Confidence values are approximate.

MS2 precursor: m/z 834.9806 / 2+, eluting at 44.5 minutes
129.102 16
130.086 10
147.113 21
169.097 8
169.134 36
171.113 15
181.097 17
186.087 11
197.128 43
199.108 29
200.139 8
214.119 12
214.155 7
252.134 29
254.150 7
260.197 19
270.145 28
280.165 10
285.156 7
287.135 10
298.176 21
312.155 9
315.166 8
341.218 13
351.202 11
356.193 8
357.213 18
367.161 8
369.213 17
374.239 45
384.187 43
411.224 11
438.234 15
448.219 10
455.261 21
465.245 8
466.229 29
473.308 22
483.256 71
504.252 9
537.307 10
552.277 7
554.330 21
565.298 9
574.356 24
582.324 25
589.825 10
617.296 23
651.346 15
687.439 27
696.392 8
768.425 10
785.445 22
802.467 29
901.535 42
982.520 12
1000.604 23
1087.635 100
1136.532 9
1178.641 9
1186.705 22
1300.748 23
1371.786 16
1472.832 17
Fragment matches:
ion	m/z
y1-H2O	129.102
y1-NH3	130.086
y1	147.113
a2	169.134
internal PT-CO	171.113
internal PT-H2O	181.097
internal AN	186.087
b2	197.128
internal PT	199.108
internal NV	214.119
internal PTA-H2O	252.134
y2	260.197
internal PTA	270.145
b3-H2O	280.165
internal ANV	285.156
internal TAN	287.135
b3	298.176
internal TVN	315.166
a4	341.218
b4-H2O	351.202
y3-NH3	357.213
b4	369.213
y3	374.239
internal PTAN	384.187
a5	455.261
b5-H2O	465.245
b5-NH3	466.229
y4	473.308
b5	483.256
a6	554.330
b6-NH3	565.298
y5	574.356
b6	582.324
b7-H2O	651.346
y6	687.439
b8	768.425
y15 2+	785.445
y7	802.467
y8	901.535
b10	982.520
y9	1000.604
y10	1087.635
b12-H2O	1178.641
y11	1186.705
y12	1300.748
y13	1371.786
y14	1472.832
Suggested sequence: VPTANVSVVDLTVNLK
Chance of being right: 99%
Mods: none; Calculated mass: 1667.9458 Da; Precursor error: +0.5 ppm; Bond coverage: 15 of 15; Protein match: Glyceraldehyde-3-phosphate dehydrogenase (gap, B6ENP0); Measured neutral mass: 1667.947 Da; Order taken from the database: none

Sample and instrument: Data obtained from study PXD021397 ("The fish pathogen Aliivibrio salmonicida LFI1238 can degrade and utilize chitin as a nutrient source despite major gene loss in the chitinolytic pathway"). The biological source of the sample is Aliivibrio salmonicida LFI1238. Sample conditions: strain: LFI1238; medium: minimal medium with 1% beta-chitin as sole carbon source; time: mid-exponential phase. The proteins underwent trypsin digestion. Mass spectrometer Q Exactive, fragmentation HCD.